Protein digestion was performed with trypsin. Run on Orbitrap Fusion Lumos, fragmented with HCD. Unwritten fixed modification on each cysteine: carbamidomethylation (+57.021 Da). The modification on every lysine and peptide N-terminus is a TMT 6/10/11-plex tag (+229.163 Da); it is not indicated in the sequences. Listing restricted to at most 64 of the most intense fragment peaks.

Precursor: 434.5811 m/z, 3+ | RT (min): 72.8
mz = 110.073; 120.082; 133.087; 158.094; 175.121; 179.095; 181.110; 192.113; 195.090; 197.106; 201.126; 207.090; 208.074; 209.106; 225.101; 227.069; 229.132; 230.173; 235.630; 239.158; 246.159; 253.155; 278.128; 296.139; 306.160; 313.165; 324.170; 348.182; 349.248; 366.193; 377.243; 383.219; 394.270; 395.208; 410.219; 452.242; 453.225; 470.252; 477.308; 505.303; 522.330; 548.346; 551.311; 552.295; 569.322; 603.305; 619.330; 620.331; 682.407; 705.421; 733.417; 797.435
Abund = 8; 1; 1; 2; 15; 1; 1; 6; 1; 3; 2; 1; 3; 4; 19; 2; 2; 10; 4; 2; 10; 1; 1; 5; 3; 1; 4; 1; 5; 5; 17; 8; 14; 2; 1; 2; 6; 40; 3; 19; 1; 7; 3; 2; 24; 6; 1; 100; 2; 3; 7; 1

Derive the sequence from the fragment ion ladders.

Given a precursor m/z of 434.5811 and a charge of 3+, the neutral mass equals 1300.721 Da.

y series | from C-terminus | start H2O + H+ (19.018):
y1 175.121: +156.103 = R
y2 246.159: +71.038 = A
y3 383.219: +137.060 = H
y4 470.252: +87.033 = S
y5 569.322: +99.070 = V
y6 682.407: +113.085 = L/I
y7 797.435: +115.028 = D
The last y ion falls 504.29 short of MH+, which corresponds to perhaps F + Q, after taking off the terminal +229.16 (order unknown)

b ladder, starting at 1.007 for a proton, read from the N-terminus:
b1 377.243: +376.236 = F with the terminal +229.16
b2 505.303: +128.060 = Q
b3 620.331: +115.028 = D
b4 733.417: +113.086 = L/I

So the match is FQDIVSHAR, and its mass works out to 1300.709 Da. The masses do not tell L from I, so that choice is not read from the ladders.

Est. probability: 99%
Interpreted peaks: [(110.073, "immonium H"), (120.082, "immonium F"), (158.094, "y1-NH3"), (175.121, "y1"), (181.110, "internal HA-CO"), (192.113, "y3 2+"), (197.106, "internal SH-CO"), (207.090, "internal SH-H2O"), (209.106, "internal HA"), (225.101, "internal SH"), (229.132, "y2-NH3"), (230.173, "cleaved tag"), (235.630, "y4 2+"), (246.159, "y2"), (278.128, "internal SHA-H2O"), (296.139, "internal SHA"), (306.160, "internal VSH-H2O"), (324.170, "internal VSH"), (349.248, "a1"), (366.193, "y3-NH3"), (377.243, "b1"), (383.219, "y3"), (395.208, "internal VSHA"), (452.242, "y4-H2O"), (453.225, "y4-NH3"), (470.252, "y4"), (477.308, "a2"), (505.303, "b2"), (551.311, "y5-H2O"), (552.295, "y5-NH3"), (569.322, "y5"), (603.305, "b3-NH3"), (620.331, "b3"), (682.407, "y6"), (705.421, "a4"), (733.417, "b4"), (797.435, "y7")]